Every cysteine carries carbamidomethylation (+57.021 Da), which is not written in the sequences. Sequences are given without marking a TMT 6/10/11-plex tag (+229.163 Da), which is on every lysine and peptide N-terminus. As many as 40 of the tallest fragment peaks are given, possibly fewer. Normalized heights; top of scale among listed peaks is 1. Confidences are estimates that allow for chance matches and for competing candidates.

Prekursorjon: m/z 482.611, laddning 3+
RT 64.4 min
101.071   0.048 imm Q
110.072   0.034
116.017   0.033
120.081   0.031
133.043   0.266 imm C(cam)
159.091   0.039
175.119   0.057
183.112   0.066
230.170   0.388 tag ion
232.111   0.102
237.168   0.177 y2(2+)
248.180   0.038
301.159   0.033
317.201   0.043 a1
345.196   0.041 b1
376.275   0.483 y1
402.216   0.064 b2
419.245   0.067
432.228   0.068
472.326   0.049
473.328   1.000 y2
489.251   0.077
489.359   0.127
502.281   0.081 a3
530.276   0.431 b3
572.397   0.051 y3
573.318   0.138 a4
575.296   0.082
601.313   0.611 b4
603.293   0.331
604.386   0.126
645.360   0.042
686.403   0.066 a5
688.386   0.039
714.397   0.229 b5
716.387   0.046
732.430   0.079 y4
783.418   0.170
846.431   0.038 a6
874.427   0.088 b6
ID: DGQAICVPK [almost certain, 99%]
PTMs: only the fixed ones | Molecular formula: C57[13C]8H110N14[15N]2O18S | Calculated mass: 1444.8114 Da | Share of listed intensity explained: 72% | Source protein: Fc gamma binding protein (FCGBP, A0A3Q2I7S8) | Order taken from the database: none

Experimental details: Sample organism: Equus caballus. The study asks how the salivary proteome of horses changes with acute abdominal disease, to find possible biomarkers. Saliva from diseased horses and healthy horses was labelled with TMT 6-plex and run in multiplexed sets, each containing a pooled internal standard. Sample conditions: material: saliva; mixed conditions: acute abdominal disease and healthy horses with pooled internal standard. Enzymatic digestion was performed using trypsin. Measured on Q Exactive Plus.